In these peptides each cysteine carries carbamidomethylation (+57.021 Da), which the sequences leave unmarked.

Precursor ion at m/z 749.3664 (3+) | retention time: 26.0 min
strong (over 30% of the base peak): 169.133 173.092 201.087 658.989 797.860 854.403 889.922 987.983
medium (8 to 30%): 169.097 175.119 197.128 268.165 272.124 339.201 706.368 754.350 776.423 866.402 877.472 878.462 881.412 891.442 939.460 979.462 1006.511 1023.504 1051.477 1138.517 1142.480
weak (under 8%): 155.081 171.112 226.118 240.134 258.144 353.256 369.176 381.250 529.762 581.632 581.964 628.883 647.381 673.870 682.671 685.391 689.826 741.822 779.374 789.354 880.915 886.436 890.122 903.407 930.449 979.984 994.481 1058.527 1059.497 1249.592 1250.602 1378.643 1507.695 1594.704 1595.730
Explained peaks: y1 +R 175.12, y5 647.38, y6 +E 776.42, y7 +T 877.47, y8 +E 1006.51, y10 +NE 1249.59, y11 +E 1378.64, y11 2+ 689.83, y12 +E 1507.70, y12 2+ 754.35, y13 +S 1594.70, y13 2+ 797.86, y14 2+ +L 854.40, y15 2+ +A 889.92, y16 2+ +V 939.46, y17 2+ +P 987.98, y17 3+ 658.99, y18 2+ +A 1023.50, y18 3+ 682.67, b2 +AE 201.09, b3 +A 272.12, b4 +P 369.18, y13-NH3 2+ 789.35, y15-H2O 2+ 880.92, y15-NH3 2+ 881.41, y16-H2O 2+ 930.45, b10-H2O 979.46, a2 173.09, internal AP 169.10, internal PV-CO 169.13, internal PV 197.13, internal APV 268.17, internal APVA 339.20, internal PVAL 381.25, y10 isotope 1250.60
Best hit: AEAPVALSEENEETEESKKR, 0.99
PTMs: none
Chemical formula: C92H152N26O39
Theoretical neutral mass: 2245.0710 Da
Precursor error: +2.8 ppm
Explained intensity: 80%
Bond coverage: 14 of 19
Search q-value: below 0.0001
Precursor neutral mass: 2245.077 Da
Residues the ladder does not order: A1-E2, N11-E12, E16-K19
Probable co-eluting peptide: VASTSGQSGSMSIER (2+, m/z 748.85): b2 171.11, b3 258.14, y7 779.37, y8 866.40, y10 1051.48, y11 1138.52

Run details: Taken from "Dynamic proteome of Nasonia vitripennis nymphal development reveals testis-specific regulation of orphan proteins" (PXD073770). Origin (species): Nasonia vitripennis. Proteins were proteolysed with trypsin. Spectra from Q Exactive HF.